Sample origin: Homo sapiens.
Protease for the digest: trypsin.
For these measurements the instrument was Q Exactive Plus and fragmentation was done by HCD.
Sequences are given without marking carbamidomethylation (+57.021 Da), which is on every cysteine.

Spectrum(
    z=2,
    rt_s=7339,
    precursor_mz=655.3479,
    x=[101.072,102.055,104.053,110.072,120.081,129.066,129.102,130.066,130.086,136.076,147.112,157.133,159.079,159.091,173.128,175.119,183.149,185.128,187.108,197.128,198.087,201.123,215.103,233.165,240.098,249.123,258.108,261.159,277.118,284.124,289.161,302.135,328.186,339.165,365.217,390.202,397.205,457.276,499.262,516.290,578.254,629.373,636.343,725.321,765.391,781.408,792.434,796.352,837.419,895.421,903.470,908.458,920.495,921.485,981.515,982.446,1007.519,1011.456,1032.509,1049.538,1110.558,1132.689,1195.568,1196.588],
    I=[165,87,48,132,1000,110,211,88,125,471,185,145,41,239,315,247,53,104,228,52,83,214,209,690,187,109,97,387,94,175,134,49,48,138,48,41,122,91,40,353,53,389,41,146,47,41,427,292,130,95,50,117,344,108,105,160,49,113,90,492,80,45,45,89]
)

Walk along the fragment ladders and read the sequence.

Neutral precursor mass: 1308.681 Da, from m/z 655.3479 at charge 2+.

y series, reading in from the C-terminus, initial value water plus a proton (19.018):
y1 175.119: +156.101 = R
y(n) 516.290: +341.171 = a gap that this step does not resolve
y(n) 629.373: +113.083 = L/I
y(n) 792.434: +163.061 = Y
y(n) 920.495: +128.061 = Q
y(n) 1049.538: +129.043 = E
The whole peptide (MH+) lies 260.15 above the last y ion, matching a gap that fits F + L/I (order open)

Stepping through the b ions from the N-terminus, beginning from a proton (1.007):
b2 261.159: +260.152 = a gap that fits F + L/I (order open)
b3 390.202: +129.043 = E
b(n) 908.458: +518.256 = a gap that this step does not resolve
Spacing between the final b ion and MH+ minus water: 383.22 = a gap that this step does not resolve

Joining the ladders at b 908.458 and y 516.290: 114.05 = N
Joining the ladders at b 908.458 and y 175.119: 227.12 = a gap that fits A + R, or L/I + N, or Q + V (order open)

Combined: (260.152 Da)EQYLN(227.12 Da)R. These steps give only the mass of each gap. Leu and Ile weigh the same, so both are written L.

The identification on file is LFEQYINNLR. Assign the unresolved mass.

260.152: LF, 260.152 by calculation
227.12: NL, 227.127 by calculation
The peptide's calculated mass is 1308.683 Da.

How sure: high, 99%
Peak labels:
| m/z | ion |
|---|---|
| 175.119 | y1 |
| 516.290 | y4 |
| 629.373 | y5 |
| 792.434 | y6 |
| 920.495 | y7 |
| 1049.538 | y8 |
| 261.159 | b2 |
| 390.202 | b3 |
| 908.458 | b7 |
| 499.262 | y4-NH3 |
| 903.470 | y7-NH3 |
| 1032.509 | y8-NH3 |
| 233.165 | a2 |
| 240.098 | internal EQ-H2O |
| 249.123 | internal FE-CO |
| 258.108 | internal EQ |
| 277.118 | internal FE |
| 101.072 | imm Q |
| 102.055 | imm E |
| 120.081 | imm F |
| 136.076 | imm Y |